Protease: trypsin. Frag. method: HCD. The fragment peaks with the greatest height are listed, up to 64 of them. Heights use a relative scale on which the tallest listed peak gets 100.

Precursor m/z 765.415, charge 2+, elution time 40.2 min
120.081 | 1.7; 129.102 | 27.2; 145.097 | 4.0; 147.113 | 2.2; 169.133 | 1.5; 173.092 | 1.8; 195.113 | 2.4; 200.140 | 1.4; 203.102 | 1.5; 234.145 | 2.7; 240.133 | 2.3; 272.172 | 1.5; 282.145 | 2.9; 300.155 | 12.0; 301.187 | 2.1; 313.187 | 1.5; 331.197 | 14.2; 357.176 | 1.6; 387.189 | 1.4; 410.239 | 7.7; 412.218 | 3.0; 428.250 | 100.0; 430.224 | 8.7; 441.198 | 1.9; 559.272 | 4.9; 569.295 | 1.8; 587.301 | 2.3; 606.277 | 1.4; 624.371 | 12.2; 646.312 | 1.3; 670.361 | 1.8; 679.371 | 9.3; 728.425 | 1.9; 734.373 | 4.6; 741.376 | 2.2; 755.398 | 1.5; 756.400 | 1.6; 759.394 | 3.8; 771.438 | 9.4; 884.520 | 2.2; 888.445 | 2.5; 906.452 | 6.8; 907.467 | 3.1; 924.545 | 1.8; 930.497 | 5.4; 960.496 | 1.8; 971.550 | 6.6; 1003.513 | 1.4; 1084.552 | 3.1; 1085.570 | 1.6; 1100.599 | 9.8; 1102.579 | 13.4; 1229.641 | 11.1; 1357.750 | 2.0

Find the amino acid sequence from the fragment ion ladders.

For the precursor at m/z 765.415 in charge state 2+, the neutral mass is 1528.815 Da.

y-ion series, C-terminus onward, starting at 19.018 (water plus a proton):
y1 147.113: +128.095 = K
y2 234.145: +87.032 = S
y3 331.197: +97.052 = P
y4 428.250: +97.053 = P
y6 624.371: +196.121 = a gap, perhaps P + V
y7 771.438: +147.067 = F
y8 884.520: +113.082 = L/I
y9 971.550: +87.030 = S
y10 1100.599: +129.049 = E
y11 1229.641: +129.042 = E
y12 1357.750: +128.109 = K
Remainder from the last y ion to MH+: 172.07 = a gap, perhaps A + T

b series from the N-terminal end, starting value H+ (1.007):
b2 173.092: +172.085 = a gap, perhaps A + T
b3 301.187: +128.095 = K
b4 430.224: +129.037 = E
b5 559.272: +129.048 = E
b6 646.312: +87.040 = S
b7 759.394: +113.082 = L/I
b8 906.452: +147.058 = F
b9 1003.513: +97.061 = P
b10 1102.579: +99.066 = V

Putting the steps together: <172.085>KEESLFPVPPSK. This is not a full sequence. Mass does not tell L from I, so L stands for either.

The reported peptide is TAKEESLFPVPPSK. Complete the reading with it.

TA accounts for the 172.085 gap (calc. 172.085).
The whole peptide comes to 1528.814 Da, against 1528.815 measured.

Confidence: secure
Ion assignments: 147.113 y1, 234.145 y2, 331.197 y3, 428.250 y4, 624.371 y6, 771.438 y7, 884.520 y8, 971.550 y9, 1100.599 y10, 1229.641 y11, 1357.750 y12, 679.371 y12²⁺, 173.092 b2, 301.187 b3, 430.224 b4, 559.272 b5, 646.312 b6, 759.394 b7, 906.452 b8, 1003.513 b9, 1102.579 b10, 129.102 y1-H2O, 313.187 y3-H2O, 410.239 y4-H2O, 670.361 y12-H2O²⁺, 412.218 b4-H2O, 741.376 b7-H2O, 888.445 b8-H2O, 145.097 a2, 756.400 precursor-H2O²⁺, 195.113 internal-PP, 200.140 internal-AK, 282.145 internal-PPS, 387.189 internal-KEE, 120.081 imm. F